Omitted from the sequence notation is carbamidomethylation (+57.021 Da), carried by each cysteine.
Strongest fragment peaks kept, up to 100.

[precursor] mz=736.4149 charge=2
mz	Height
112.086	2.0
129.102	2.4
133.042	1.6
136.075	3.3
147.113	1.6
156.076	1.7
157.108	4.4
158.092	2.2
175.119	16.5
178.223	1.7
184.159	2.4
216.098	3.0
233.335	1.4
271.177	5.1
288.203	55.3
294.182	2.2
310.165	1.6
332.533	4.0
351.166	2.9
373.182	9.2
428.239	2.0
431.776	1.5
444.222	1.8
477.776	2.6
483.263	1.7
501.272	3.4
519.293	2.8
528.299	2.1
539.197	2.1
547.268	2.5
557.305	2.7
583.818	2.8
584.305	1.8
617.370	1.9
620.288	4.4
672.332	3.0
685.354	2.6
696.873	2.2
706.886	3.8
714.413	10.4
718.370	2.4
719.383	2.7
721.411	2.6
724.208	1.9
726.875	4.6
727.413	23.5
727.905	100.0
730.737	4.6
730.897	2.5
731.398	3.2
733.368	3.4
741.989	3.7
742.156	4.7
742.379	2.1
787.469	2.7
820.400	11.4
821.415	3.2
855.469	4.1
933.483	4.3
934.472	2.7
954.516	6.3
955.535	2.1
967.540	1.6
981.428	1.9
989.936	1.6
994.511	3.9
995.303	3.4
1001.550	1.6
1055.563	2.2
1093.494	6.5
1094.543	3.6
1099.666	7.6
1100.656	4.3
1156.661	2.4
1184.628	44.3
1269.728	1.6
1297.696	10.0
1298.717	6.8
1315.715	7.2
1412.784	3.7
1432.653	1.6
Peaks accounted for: y(1) +R = 175.12; y(2) +L = 288.20; y(5) +VTE = 617.37; y(7) +GL = 787.47; y(10) +ALQ = 1099.67; y(12) +SE = 1315.72; b(3) +RSE = 373.18; b(4) +A = 444.22; b(5) +L = 557.31; b(6) +Q = 685.35; b(7) +G = 742.38; b(8) +L = 855.47; b(8)^2 = 428.24; b(9)^2 +V = 477.78; b(10)^2 +T = 528.30; b(11) +E = 1184.63; b(12) +L = 1297.70; y(1)-18 = 157.11; y(1)-17 = 158.09; y(2)-17 = 271.18; y(4)-17 = 501.27; y(12)-17 = 1298.72; b(10)-18^2 = 519.29; b(11)-18^2 = 583.82; b(11)-17^2 = 584.31; precursor-18^2 = 727.41; precursor-17^2 = 727.91; R-17 immonium = 112.09
Plausible peptides:
1. RSEALQGLVTELR, near certain, 99%
Calculated mass: 1470.8154 Da
Observed mass: 1470.815 Da

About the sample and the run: Sample conditions: run type: standard. Fragmentation = HCD. The peptides are synthetic standards.